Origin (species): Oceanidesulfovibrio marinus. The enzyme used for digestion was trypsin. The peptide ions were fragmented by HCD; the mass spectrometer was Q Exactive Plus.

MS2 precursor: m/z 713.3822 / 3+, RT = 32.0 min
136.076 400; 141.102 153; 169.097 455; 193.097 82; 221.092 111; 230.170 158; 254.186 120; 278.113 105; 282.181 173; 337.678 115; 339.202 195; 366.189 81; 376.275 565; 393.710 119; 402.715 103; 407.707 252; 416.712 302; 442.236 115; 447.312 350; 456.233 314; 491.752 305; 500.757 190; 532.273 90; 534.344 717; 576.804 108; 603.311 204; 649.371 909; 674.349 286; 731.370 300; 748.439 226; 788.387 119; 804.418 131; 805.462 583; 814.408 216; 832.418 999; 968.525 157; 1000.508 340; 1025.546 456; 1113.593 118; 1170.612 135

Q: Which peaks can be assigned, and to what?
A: 136.076 [immonium Y], 141.102 [PA-CO internal], 169.097 [PA internal], 193.097 [GY-CO internal], 221.092 [GY internal], 230.170 [tag ion], 278.113 [GYG internal], 282.181 [PAI internal], 339.202 [PAIG internal], 376.275 [y1], 447.312 [y2], 532.273 [b3], 534.344 [y3], 603.311 [b4], 649.371 [y4], 674.349 [b5], 731.370 [b6], 748.439 [y5], 804.418 [a7], 805.462 [y6], 814.408 [b7-H2O], 832.418 [b7], 968.525 [y7], 1000.508 [b9], 1025.546 [y8], 1113.593 [b10], 1170.612 [b11]

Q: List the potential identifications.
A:
  [TMT6plex]-AAC[Carbamidomethyl]AAGTPAIGYGVDSAK[TMT6plex], confident, 99%

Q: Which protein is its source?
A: BMP family ABC transporter substrate-binding protein (E8L03_18100, A0ABX6NJ83), residues 237 to 254 (shared; other genes: 1).

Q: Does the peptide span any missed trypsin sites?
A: None were missed.

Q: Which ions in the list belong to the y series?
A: y1, y2, y3, y4, y5, y6, y7 and y8.